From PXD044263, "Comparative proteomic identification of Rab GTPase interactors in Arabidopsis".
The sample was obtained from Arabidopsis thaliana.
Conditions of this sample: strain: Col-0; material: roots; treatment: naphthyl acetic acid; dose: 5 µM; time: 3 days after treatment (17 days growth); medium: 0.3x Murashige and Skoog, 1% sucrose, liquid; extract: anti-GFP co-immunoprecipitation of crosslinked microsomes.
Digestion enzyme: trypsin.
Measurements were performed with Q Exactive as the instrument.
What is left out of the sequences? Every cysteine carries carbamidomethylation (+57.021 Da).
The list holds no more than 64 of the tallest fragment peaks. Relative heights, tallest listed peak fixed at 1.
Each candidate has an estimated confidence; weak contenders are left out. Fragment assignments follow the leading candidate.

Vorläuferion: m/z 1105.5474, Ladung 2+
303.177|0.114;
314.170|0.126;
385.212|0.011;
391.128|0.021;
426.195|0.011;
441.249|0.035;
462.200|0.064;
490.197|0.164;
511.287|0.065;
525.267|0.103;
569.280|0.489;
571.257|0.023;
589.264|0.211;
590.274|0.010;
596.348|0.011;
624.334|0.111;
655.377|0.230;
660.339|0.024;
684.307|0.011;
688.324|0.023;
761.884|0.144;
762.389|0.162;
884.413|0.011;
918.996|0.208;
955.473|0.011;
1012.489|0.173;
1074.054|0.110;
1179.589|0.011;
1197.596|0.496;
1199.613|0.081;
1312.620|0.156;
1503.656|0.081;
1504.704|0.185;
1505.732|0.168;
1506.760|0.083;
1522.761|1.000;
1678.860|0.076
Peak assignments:
- y2+, 303.177
- y4+, 569.280
- y5+, 684.307
- y7+, 884.413
- y8+, 955.473
- y9+, 1012.489
- y11+, 1197.596
- y12+, 1312.620
- y14+, 1522.761
- y14++, 761.884
- y16+, 1678.860
- b3+, 314.170
- b4+, 385.212
- b6+, 589.264
- b7+, 688.324
- y11-H2O+, 1179.589
- y14-NH3+, 1505.732
- b6-CH4SO+, 525.267
- b6-H2O+, 571.257
- b7-CH4SO+, 624.334
- a7+, 660.339
- internal-DAM(ox)G, 391.128
- internal-PIDGK, 511.287
- y14++ isotope, 762.389
Proposed peptide: VVDAM(ox)GVPIDGKGALSDHEQR
How sure: confident, 99%
Chemical formula: C92H152N28O33S
Monoisotopic mass: 2209.0797 Da
Precursor mass error: +0.2 ppm
Cleavages seen: 13 of 20
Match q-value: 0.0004